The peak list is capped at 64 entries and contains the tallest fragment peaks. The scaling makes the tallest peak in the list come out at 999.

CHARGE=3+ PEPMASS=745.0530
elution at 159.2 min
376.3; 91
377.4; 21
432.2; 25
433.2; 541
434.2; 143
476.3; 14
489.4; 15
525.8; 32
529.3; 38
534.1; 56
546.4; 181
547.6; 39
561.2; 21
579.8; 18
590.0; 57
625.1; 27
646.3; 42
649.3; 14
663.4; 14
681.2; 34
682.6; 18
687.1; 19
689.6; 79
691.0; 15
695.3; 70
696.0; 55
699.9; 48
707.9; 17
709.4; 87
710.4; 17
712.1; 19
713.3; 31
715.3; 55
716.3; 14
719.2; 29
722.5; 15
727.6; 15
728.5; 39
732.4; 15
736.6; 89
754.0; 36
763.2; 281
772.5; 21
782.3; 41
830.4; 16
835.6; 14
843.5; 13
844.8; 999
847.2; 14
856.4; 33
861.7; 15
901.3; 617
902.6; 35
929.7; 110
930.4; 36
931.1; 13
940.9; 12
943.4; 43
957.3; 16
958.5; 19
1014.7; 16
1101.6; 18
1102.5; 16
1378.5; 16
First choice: [TMT6plex]-DALWEPC[Carbamidomethyl]FEFYLGK[TMT6plex] (99%)
Molecular formula: C101[13C]8H155N19[15N]2O27S; Mass error: +1.8 ppm; Cleavages seen: 7 of 13; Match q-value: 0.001; Species: Paratrimastix pyriformis; Order taken from the database: D1-W4, P6-E9
Marked peaks:
376.3; 91 (y1)
377.4; 21 (y1 isotope)
432.2; 25 (?)
433.2; 541 (y2)
434.2; 143 (y2 isotope)
476.3; 14 (?)
489.4; 15 (?)
525.8; 32 (?)
529.3; 38 (?)
534.1; 56 (?)
546.4; 181 (y3)
547.6; 39 (y3 isotope)
561.2; 21 (?)
579.8; 18 (?)
590.0; 57 (?)
625.1; 27 (?)
646.3; 42 (?)
649.3; 14 (?)
663.4; 14 (?)
681.2; 34 (?)
682.6; 18 (?)
687.1; 19 (?)
689.6; 79 (?)
691.0; 15 (?)
695.3; 70 (y9++)
696.0; 55 (?)
699.9; 48 (?)
707.9; 17 (?)
709.4; 87 (y4)
710.4; 17 (y4 isotope)
712.1; 19 (?)
713.3; 31 (?)
715.3; 55 (b4)
716.3; 14 (b4 isotope)
719.2; 29 (?)
722.5; 15 (?)
727.6; 15 (?)
728.5; 39 (?)
732.4; 15 (?)
736.6; 89 (?)
754.0; 36 (b10-H2O++)
763.2; 281 (b10++)
772.5; 21 (?)
782.3; 41 (?)
830.4; 16 (?)
835.6; 14 (?)
843.5; 13 (?)
844.8; 999 (b11++)
847.2; 14 (?)
856.4; 33 (y5)
861.7; 15 (?)
901.3; 617 (b12++)
902.6; 35 (?)
929.7; 110 (b13++)
930.4; 36 (?)
931.1; 13 (?)
940.9; 12 (?)
943.4; 43 (?)
957.3; 16 (?)
958.5; 19 (?)
1014.7; 16 (?)
1101.6; 18 (?)
1102.5; 16 (?)
1378.5; 16 (?)

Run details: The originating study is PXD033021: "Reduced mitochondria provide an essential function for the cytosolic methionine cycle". Organism(s): Paratrimastix pyriformis. The sample: material: cells; tmt channels: differential centrifugation subcellular fractions (LOPIT). Digestion was done with trypsin. The instrument in this experiment was Orbitrap Fusion; ions were fragmented by CID. Fragment masses are of low resolution, good to about 0.5 m/z.